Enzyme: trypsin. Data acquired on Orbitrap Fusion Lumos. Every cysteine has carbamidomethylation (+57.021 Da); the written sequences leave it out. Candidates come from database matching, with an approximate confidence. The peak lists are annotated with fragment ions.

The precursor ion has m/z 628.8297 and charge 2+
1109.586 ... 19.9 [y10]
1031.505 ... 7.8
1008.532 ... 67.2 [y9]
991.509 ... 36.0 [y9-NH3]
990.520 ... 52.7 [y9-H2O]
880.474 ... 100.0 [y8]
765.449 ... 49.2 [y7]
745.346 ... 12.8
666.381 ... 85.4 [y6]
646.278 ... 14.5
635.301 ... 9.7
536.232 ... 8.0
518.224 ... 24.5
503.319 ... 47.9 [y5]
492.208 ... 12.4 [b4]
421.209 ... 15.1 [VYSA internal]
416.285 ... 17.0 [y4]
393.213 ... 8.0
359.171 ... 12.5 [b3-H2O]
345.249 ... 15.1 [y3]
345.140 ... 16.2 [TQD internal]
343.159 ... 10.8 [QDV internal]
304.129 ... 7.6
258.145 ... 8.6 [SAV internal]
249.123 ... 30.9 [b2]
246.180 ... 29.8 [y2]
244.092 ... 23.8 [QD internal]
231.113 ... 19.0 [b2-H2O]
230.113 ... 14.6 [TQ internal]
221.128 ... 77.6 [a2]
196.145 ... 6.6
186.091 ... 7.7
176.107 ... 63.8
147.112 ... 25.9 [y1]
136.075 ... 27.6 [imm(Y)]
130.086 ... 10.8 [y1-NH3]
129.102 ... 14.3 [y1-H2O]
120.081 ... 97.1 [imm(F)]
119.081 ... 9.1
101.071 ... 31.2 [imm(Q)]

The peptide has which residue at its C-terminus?
Lysine, written K.

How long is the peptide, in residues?
Residues: 11.

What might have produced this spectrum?
FTQDVYSAVVK
Estimated probability: 0.99

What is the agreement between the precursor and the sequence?
The calculated value is m/z 628.8297, and the resulting error is 0.0 ppm.

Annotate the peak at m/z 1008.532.
That's y9 at m/z 1008.532, in other words the last 9 residues (QDVYSAVVK), charge 1+.

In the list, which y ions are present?
y1, y2, y3, y4, y5, y6, y7, y8, y9 and y10.

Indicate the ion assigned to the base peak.
The peak at m/z 880.474 belongs to y8, i.e. the last 8 residues (DVYSAVVK), charge 1+.